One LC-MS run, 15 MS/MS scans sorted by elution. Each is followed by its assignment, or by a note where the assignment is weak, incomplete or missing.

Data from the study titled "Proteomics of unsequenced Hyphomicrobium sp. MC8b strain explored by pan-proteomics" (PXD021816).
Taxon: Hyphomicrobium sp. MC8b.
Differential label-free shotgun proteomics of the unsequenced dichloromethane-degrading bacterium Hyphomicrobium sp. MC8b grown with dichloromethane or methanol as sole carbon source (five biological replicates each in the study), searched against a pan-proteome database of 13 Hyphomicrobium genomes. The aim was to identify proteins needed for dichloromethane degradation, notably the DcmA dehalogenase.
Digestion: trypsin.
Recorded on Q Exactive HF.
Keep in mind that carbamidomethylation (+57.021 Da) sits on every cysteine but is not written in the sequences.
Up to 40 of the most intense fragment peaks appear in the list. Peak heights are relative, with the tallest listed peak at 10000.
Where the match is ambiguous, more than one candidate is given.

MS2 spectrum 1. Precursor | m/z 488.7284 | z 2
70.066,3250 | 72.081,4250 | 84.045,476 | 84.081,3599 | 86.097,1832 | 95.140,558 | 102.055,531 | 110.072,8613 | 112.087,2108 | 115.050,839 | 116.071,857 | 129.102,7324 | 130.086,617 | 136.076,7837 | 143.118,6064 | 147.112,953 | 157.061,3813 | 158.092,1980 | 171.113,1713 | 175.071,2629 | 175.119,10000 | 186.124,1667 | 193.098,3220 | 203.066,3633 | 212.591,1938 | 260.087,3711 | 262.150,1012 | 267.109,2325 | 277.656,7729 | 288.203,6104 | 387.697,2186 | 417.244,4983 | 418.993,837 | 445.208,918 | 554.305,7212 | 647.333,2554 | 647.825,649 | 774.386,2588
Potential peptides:
1) SDGYHELR 0.99
Modified residues: none; Bond coverage: 7 of 7; Measured neutral mass: 975.442 Da; Residues whose order the peaks leave open: none
Fragment matches: 84.045 = imm(E-H2O), 86.097 = imm(L/I), 102.055 = imm(E), 110.072 = imm(H), 112.087 = imm(R-NH3), 136.076 = imm(Y), 158.092 = y1-NH3, 175.071 = a2, 175.119 = y1, 203.066 = b2, 260.087 = b3, 267.109 = HE internal, 277.656 = y4++, 288.203 = y2, 387.697 = y6++, 417.244 = y3, 445.208 = y7++, 554.305 = y4, 774.386 = y6

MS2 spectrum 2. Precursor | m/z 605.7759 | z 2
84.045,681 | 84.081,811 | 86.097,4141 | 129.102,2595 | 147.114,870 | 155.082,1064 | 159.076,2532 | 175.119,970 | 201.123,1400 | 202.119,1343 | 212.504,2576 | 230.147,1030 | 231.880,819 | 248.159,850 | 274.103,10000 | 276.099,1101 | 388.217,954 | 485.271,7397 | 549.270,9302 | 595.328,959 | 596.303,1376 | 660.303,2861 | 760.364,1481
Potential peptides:
1) TGDIM[Oxidation]QPGM[Oxidation]TK 0.98
Modified residues: oxidation on M5 and oxidation on M9; Bond coverage: 5 of 10; Measured neutral mass: 1209.537 Da; Residues whose order the peaks leave open: T1-G2, I4-Q6, P7-M9
Fragment matches: 84.045 = imm(Q-NH3), 84.081 = imm(K-NH3), 86.097 = imm(L/I), 129.102 = y1-H2O, 147.114 = y1, 155.082 = PG internal, 159.076 = b2, 230.147 = y2-H2O, 248.159 = y2, 274.103 = b3, 276.099 = M[Oxidation]Q internal, 388.217 = y4-CH4SO, 485.271 = y5-CH4SO, 549.270 = y5, 660.303 = y6-NH3, 760.364 = y7-CH4SO

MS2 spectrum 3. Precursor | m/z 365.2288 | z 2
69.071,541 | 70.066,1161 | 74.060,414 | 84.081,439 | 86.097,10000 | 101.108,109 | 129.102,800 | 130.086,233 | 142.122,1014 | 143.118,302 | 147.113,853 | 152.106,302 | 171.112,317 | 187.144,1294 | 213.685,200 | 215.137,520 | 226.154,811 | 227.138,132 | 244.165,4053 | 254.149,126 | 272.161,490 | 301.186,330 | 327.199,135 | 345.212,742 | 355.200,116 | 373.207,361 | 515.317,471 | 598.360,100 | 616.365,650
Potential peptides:
1) ITGITPK 0.99
Modified residues: none; Bond coverage: 6 of 6; Measured neutral mass: 728.443 Da; Residues whose order the peaks leave open: none
Fragment matches: 70.066 = imm(P), 74.060 = imm(T), 84.081 = imm(K-NH3), 86.097 = imm(L/I), 101.108 = imm(K), 129.102 = y1-H2O, 130.086 = y1-NH3, 143.118 = GI-CO internal, 147.113 = y1, 171.112 = GI internal, 187.144 = a2, 215.137 = b2, 226.154 = y2-H2O, 227.138 = y2-NH3, 244.165 = y2, 254.149 = b3-H2O, 272.161 = b3, 327.199 = y3-H2O, 345.212 = y3, 373.207 = TGIT internal, 515.317 = y5, 598.360 = y6-H2O, 616.365 = y6

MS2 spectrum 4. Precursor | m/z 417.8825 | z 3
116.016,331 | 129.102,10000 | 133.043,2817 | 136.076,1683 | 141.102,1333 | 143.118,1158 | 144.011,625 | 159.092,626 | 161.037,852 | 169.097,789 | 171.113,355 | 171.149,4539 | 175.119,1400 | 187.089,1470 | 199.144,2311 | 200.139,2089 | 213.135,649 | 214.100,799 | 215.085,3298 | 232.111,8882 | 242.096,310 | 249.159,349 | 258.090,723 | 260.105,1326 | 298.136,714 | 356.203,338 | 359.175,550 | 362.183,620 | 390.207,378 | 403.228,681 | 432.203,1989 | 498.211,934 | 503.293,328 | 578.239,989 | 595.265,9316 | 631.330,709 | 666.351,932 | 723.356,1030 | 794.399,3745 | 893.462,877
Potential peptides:
1) CVVVAKPCRY 0.99
Modified residues: only the fixed ones; Bond coverage: 6 of 9; Measured neutral mass: 1250.626 Da; Residues whose order the peaks leave open: C1-V2, C8-Y10
Fragment matches: 133.043 = a1, 136.076 = imm(Y), 143.118 = VA-CO internal, 171.113 = VA internal, 171.149 = VV-CO internal, 199.144 = VV internal, 200.139 = AK internal, 232.111 = a2, 242.096 = b2-H2O, 258.090 = PC internal, 260.105 = b2, 298.136 = y4++, 359.175 = b3, 362.183 = y5++, 498.211 = y3, 578.239 = y4-NH3, 595.265 = y4, 723.356 = y5, 794.399 = y6, 893.462 = y7

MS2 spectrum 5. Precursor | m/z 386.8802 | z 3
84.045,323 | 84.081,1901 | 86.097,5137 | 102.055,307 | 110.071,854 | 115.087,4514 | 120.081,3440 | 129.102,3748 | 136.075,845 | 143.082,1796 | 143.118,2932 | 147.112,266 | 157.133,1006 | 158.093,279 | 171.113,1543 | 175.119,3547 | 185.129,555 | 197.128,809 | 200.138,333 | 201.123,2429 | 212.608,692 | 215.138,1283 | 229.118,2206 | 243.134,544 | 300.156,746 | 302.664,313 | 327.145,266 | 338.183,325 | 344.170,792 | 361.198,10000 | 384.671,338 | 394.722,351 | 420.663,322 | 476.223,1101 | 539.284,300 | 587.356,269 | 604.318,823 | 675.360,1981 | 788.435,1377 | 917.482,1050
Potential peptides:
1) AAVELAKDWR 0.99
Modified residues: none; Bond coverage: 8 of 9; Measured neutral mass: 1157.619 Da; Residues whose order the peaks leave open: none
Fragment matches: 84.045 = imm(E-H2O), 84.081 = imm(K-NH3), 86.097 = imm(L/I), 102.055 = imm(E), 115.087 = a2, 143.082 = b2, 143.118 = AV-CO internal, 157.133 = LA-CO internal, 158.093 = y1-NH3, 171.113 = AV internal, 175.119 = y1, 185.129 = LA internal, 200.138 = AK internal, 201.123 = VE-CO internal, 215.138 = EL-CO internal, 229.118 = VE internal, 243.134 = EL internal, 300.156 = AVE internal, 302.664 = y4++, 338.183 = y5++, 344.170 = y2-NH3, 361.198 = y2, 394.722 = y6++, 476.223 = y3, 604.318 = y4, 675.360 = y5, 788.435 = y6, 917.482 = y7

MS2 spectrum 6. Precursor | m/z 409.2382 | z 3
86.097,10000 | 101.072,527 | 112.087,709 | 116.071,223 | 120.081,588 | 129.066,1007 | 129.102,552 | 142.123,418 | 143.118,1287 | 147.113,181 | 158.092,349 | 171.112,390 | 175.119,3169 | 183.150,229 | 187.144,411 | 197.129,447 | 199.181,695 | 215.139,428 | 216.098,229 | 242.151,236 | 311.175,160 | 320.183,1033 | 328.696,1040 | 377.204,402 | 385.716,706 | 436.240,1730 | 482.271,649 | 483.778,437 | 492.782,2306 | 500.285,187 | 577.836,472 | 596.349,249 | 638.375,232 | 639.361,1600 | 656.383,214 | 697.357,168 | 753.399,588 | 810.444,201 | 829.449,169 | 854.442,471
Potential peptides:
1) AGLLTNPLRDR 0.99
Modified residues: none; Bond coverage: 7 of 10; Measured neutral mass: 1224.693 Da; Residues whose order the peaks leave open: P7-D10
Fragment matches: 86.097 = imm(L/I), 101.072 = a2, 112.087 = imm(R-NH3), 129.066 = b2, 143.118 = GL-CO internal, 158.092 = y1-NH3, 171.112 = GL internal, 175.119 = y1, 187.144 = LT-CO internal, 197.129 = LT-H2O internal, 215.139 = LT internal, 216.098 = TN internal, 242.151 = b3, 320.183 = y5-NH3++, 328.696 = y5++, 377.204 = y6-NH3++, 385.716 = y6++, 436.240 = y7++, 482.271 = PLRD internal, 483.778 = y8-H2O++, 492.782 = y8++, 577.836 = y10++, 638.375 = y5-H2O, 639.361 = y5-NH3, 656.383 = y5, 753.399 = y6-NH3, 854.442 = y7-NH3

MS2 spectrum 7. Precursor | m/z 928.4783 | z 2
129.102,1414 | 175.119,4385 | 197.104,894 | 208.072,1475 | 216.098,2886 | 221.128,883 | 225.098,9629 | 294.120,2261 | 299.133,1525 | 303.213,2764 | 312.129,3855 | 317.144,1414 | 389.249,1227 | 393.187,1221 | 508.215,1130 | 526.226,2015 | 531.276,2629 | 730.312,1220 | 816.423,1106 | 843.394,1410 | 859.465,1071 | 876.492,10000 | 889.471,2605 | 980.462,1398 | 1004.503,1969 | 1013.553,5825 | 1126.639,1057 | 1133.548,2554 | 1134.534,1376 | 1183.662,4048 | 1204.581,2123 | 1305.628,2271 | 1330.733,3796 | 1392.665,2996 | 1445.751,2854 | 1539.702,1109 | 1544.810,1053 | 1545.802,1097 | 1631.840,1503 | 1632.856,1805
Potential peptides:
1) SHSVDFGIHPSLFEKR 0.99
Modified residues: none; Bond coverage: 10 of 15; Measured neutral mass: 1854.942 Da; Residues whose order the peaks leave open: S1-H2, P10-E14
Fragment matches: 175.119 = y1, 197.104 = a2, 225.098 = b2, 294.120 = b3-H2O, 303.213 = y2, 312.129 = b3, 393.187 = b4-H2O, 508.215 = b5-H2O, 526.226 = b5, 730.312 = b7, 816.423 = y14++, 843.394 = b8, 859.465 = y7-NH3, 876.492 = y7, 980.462 = b9, 1013.553 = y8, 1126.639 = y9, 1183.662 = y10, 1330.733 = y11, 1445.751 = y12, 1544.810 = y13, 1545.802 = y13 isotope, 1631.840 = y14, 1632.856 = y14 isotope

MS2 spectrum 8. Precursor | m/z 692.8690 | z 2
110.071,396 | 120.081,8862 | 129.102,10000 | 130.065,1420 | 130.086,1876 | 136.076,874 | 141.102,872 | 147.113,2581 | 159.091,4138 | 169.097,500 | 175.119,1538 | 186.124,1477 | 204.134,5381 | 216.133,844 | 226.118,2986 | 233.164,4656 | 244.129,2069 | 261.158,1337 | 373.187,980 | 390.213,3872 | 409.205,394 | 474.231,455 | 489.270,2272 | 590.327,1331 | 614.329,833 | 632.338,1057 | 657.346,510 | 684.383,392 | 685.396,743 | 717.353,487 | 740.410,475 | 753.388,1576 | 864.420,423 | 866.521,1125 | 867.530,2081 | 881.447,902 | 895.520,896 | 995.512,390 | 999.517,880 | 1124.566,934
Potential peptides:
1) FLDKQYTVWGK 0.99
Modified residues: none; Bond coverage: 7 of 10; Measured neutral mass: 1383.723 Da; Residues whose order the peaks leave open: F1-L2, D3-K4, T7-V8
Fragment matches: 120.081 = imm(F), 129.102 = y1-H2O, 130.086 = y1-NH3, 136.076 = imm(Y), 147.113 = y1, 159.091 = imm(W), 186.124 = y2-H2O, 204.134 = y2, 216.133 = DK-CO internal, 233.164 = a2, 244.129 = DK internal, 261.158 = b2, 373.187 = y3-NH3, 390.213 = y3, 590.327 = y5, 614.329 = b5-H2O, 632.338 = b5, 753.388 = y6, 864.420 = y7-NH3, 881.447 = y7, 995.512 = b8, 1124.566 = y9

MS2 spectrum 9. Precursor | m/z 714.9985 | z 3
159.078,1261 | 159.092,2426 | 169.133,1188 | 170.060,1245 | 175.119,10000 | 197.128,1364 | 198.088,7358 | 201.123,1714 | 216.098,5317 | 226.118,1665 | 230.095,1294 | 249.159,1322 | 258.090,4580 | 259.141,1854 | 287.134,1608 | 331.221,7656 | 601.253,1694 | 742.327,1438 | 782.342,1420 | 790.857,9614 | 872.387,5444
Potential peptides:
1) ASGALYPCFETEEELDRR 0.90
Modified residues: only the fixed ones; Bond coverage: 8 of 17; Measured neutral mass: 2141.974 Da; Residues whose order the peaks leave open: A1-S2, C8-D16
Fragment matches: 159.078 = b2, 175.119 = y1, 198.088 = b3-H2O, 216.098 = b3, 230.095 = PC-CO internal, 258.090 = PC internal, 259.141 = a4, 287.134 = b4, 331.221 = y2, 742.327 = y11++, 782.342 = y12-NH3++, 790.857 = y12++, 872.387 = y13++

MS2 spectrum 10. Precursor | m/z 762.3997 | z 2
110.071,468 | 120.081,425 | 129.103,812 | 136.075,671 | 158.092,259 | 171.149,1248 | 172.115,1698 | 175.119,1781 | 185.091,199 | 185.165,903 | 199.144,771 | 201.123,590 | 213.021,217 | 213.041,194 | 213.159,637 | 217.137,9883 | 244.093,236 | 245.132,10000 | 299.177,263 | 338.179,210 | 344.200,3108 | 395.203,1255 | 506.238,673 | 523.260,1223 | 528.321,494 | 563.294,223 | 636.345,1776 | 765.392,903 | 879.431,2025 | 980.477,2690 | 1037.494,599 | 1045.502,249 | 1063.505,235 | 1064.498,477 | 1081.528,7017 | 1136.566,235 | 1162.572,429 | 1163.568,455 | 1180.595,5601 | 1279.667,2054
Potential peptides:
1) MLVVTTNEIQGYR 0.99
Modified residues: none; Bond coverage: 11 of 12; Measured neutral mass: 1522.785 Da; Residues whose order the peaks leave open: M1-L2
Fragment matches: 136.075 = imm(Y), 158.092 = y1-NH3, 171.149 = VV-CO internal, 175.119 = y1, 185.165 = LV-CO internal, 199.144 = VV internal, 201.123 = VT internal, 213.159 = LV internal, 217.137 = a2, 244.093 = NE internal, 245.132 = b2, 338.179 = y2, 344.200 = b3, 395.203 = y3, 506.238 = y4-NH3, 523.260 = y4, 636.345 = y5, 765.392 = y6, 879.431 = y7, 980.477 = y8, 1063.505 = y9-H2O, 1064.498 = y9-NH3, 1081.528 = y9, 1162.572 = y10-H2O, 1163.568 = y10-NH3, 1180.595 = y10, 1279.667 = y11

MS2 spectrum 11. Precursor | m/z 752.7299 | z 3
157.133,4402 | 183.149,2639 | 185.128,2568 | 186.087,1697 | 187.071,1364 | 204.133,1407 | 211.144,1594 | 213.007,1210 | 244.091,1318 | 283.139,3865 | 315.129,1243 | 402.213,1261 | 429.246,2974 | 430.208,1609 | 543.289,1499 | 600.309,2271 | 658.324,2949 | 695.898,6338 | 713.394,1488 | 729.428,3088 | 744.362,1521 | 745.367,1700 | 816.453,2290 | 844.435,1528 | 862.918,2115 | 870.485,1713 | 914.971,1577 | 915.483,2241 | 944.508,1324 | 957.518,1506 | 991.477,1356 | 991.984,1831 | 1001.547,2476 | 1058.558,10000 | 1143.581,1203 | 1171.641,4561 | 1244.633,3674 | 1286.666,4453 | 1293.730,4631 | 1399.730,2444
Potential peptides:
1) LAGGEPANFLDIGGGASPERVTK 0.90
Modified residues: none; Bond coverage: 10 of 22; Measured neutral mass: 2255.168 Da; Residues whose order the peaks leave open: L1-A2, G3-E5, P6-F9, G15-A16, P18-K23
Fragment matches: 157.133 = a2, 185.128 = b2, 186.087 = AN internal, 187.071 = GE internal, 244.091 = GGE internal, 283.139 = PAN internal, 315.129 = AGGE internal, 430.208 = PANF internal, 543.289 = PANFL internal, 729.428 = y6, 816.453 = y7, 870.485 = y8-NH3, 914.971 = y18++, 944.508 = y9, 1001.547 = y10, 1058.558 = y11, 1171.641 = y12, 1286.666 = y13, 1399.730 = y14

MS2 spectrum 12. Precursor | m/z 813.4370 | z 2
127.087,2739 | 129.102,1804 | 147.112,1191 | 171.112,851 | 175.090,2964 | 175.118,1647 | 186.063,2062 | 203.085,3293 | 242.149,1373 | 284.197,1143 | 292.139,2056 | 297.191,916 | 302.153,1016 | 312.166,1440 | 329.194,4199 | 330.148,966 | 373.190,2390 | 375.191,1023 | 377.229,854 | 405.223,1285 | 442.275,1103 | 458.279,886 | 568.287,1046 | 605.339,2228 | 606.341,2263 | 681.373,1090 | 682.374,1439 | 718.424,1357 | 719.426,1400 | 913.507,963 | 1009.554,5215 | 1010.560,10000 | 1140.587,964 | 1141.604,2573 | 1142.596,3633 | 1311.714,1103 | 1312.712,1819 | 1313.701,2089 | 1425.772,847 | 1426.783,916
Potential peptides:
1) AMLGIMPGHIYLPGR 0.99
Modified residues: none; Bond coverage: 9 of 14; Measured neutral mass: 1624.859 Da; Residues whose order the peaks leave open: A1-M2, L3-G4, P7-H9, P13-G14
Fragment matches: 175.090 = a2, 175.118 = y1, 203.085 = b2, 284.197 = LGI internal, 292.139 = PGH internal, 302.153 = MLG internal, 312.166 = y3-NH3, 329.194 = y3, 373.190 = b4, 405.223 = PGHI internal, 442.275 = y4, 568.287 = PGHIY internal, 605.339 = y5, 681.373 = PGHIYL internal, 718.424 = y6, 1009.554 = y9, 1140.587 = y10

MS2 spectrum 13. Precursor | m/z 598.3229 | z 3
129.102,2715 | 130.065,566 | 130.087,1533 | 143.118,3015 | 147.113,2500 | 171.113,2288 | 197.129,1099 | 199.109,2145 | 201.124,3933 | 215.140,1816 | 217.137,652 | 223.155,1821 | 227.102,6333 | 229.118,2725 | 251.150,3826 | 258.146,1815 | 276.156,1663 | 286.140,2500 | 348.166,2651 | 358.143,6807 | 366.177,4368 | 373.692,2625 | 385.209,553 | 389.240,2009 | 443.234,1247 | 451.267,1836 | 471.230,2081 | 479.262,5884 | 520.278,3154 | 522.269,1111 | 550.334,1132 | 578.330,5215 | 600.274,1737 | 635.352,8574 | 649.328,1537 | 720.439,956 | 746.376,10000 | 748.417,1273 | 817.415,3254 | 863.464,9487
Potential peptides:
1) HLDIVGIDLAPEMLEK 0.99
Modified residues: none; Bond coverage: 13 of 15; Measured neutral mass: 1791.947 Da; Residues whose order the peaks leave open: H1-L2, I7-D8
Fragment matches: 129.102 = y1-H2O, 130.087 = y1-NH3, 143.118 = GI-CO internal, 147.113 = y1, 171.113 = GI internal, 199.109 = PE-CO internal, 201.124 = LD-CO internal, 223.155 = a2, 227.102 = PE internal, 229.118 = LD internal, 251.150 = b2, 258.146 = y2-H2O, 276.156 = y2, 286.140 = GID internal, 348.166 = b3-H2O, 358.143 = PEM internal, 366.177 = b3, 373.692 = y6++, 385.209 = DIVG internal, 389.240 = y3, 451.267 = a4, 471.230 = PEML internal, 479.262 = b4, 520.278 = y4, 550.334 = a5, 578.330 = b5, 600.274 = PEMLE internal, 635.352 = b6, 649.328 = y5, 746.376 = y6, 817.415 = y7, 863.464 = b8

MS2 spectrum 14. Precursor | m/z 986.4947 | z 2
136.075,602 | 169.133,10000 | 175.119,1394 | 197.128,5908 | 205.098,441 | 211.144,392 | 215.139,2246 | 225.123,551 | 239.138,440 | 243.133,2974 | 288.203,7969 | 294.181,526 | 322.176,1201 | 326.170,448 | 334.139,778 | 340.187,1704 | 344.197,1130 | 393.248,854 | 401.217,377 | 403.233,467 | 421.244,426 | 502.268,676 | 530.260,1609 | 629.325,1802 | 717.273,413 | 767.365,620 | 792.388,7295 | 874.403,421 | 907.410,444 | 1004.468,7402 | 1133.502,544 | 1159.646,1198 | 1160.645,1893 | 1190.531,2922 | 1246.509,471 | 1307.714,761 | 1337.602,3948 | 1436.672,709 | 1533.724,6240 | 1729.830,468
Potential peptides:
1) ELPVPVFGEPDYPEDLR 0.90
Modified residues: none; Bond coverage: 14 of 16; Measured neutral mass: 1970.975 Da; Residues whose order the peaks leave open: E1-L2, P13-E14
Fragment matches: 136.075 = imm(Y), 169.133 = PV-CO internal, 175.119 = y1, 197.128 = PV internal, 205.098 = FG internal, 211.144 = LP internal, 215.139 = a2, 225.123 = b2-H2O, 243.133 = b2, 288.203 = y2, 294.181 = PVP internal, 322.176 = b3-H2O, 334.139 = FGE internal, 340.187 = b3, 344.197 = PVF internal, 393.248 = PVPV internal, 401.217 = PVFG internal, 403.233 = y3, 421.244 = b4-H2O, 530.260 = PVFGE internal, 629.325 = y5, 717.273 = PDYPED internal, 767.365 = y13++, 792.388 = y6, 907.410 = y7, 1004.468 = y8, 1133.502 = y9, 1190.531 = y10, 1337.602 = y11, 1436.672 = y12, 1533.724 = y13, 1729.830 = y15

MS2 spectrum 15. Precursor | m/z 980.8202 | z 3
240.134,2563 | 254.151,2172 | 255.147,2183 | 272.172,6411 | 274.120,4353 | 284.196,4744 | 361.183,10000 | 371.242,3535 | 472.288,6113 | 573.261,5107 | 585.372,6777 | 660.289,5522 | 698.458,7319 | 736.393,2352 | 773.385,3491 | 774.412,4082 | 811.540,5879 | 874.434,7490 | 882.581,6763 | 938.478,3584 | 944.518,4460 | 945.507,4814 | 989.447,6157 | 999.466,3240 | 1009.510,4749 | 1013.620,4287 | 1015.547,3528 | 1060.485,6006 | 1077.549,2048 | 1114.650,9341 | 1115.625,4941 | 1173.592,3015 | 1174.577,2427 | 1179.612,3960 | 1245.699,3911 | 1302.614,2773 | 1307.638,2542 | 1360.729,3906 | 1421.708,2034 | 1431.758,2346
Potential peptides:
1) GLSYVGLDGDIGCIVNGAGLAMATLDM[Oxidation]IK 0.60
Measured neutral mass: 2939.439 Da
Fragment matches: 240.134 = b3-H2O, 736.393 = y6, 938.478 = y8, 945.507 = y9-CH4SO, 1009.510 = y9, 1173.592 = y23-H2O++, 1179.612 = y11, 1421.708 = y14